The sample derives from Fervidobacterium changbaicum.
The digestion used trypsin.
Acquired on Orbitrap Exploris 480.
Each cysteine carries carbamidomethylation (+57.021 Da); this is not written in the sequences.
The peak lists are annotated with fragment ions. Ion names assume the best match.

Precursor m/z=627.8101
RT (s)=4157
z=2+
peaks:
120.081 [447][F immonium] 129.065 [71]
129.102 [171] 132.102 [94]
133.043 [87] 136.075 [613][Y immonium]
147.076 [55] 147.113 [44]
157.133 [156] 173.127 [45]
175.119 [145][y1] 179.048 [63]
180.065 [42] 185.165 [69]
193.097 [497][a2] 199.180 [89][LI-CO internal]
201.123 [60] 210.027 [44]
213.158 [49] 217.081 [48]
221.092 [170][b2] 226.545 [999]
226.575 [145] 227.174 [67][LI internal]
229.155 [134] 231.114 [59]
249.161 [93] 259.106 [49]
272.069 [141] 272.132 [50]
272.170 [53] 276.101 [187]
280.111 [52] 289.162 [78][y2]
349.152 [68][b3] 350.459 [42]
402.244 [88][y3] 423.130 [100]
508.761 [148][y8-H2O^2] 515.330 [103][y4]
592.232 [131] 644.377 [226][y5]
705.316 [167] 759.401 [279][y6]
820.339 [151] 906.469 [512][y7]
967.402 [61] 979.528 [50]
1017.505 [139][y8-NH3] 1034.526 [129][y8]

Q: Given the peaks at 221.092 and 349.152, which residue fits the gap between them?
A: They sit 128.060 apart, and that matches glutamine (Q) (residue mass 128.059).

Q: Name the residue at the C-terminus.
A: That is arginine (R).

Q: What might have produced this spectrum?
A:
- GYQFDELINR: confident

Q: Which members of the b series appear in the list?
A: b2 and b3.